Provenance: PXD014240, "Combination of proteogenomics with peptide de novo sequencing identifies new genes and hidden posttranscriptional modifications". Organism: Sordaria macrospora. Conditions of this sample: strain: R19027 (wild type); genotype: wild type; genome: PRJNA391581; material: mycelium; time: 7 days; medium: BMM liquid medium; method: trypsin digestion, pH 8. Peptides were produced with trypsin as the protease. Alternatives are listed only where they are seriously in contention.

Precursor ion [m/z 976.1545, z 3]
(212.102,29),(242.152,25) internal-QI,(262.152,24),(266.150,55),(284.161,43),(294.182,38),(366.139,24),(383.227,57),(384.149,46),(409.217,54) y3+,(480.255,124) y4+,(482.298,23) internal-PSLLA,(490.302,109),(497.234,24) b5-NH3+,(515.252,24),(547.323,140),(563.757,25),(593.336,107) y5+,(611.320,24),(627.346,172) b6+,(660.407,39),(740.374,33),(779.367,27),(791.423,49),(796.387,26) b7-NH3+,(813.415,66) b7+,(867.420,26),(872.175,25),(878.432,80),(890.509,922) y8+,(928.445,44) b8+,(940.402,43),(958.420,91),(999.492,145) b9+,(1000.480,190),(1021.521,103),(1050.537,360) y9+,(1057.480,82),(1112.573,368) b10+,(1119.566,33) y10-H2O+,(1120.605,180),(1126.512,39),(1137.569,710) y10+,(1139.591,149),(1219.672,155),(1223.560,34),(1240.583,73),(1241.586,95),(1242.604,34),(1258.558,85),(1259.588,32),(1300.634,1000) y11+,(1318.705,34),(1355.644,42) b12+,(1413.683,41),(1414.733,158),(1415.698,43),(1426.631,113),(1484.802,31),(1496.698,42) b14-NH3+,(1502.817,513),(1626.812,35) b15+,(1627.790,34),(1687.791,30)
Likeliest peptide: KAGEQIWDAIQDGTIYSC(+57.02)PSLLASFR
Est. probability: 99%
Other possibilities: none close
Modified residues: carbamidomethylation on C18
Elemental formula: C130H200N34O41S
Calculated mass: 2925.4331 Da
Mass error: +2.9 ppm
Bonds covered: 13 of 25
Order taken from the database: K1-I6, Q11-D12, G13-I15, P19-L21, S24-R26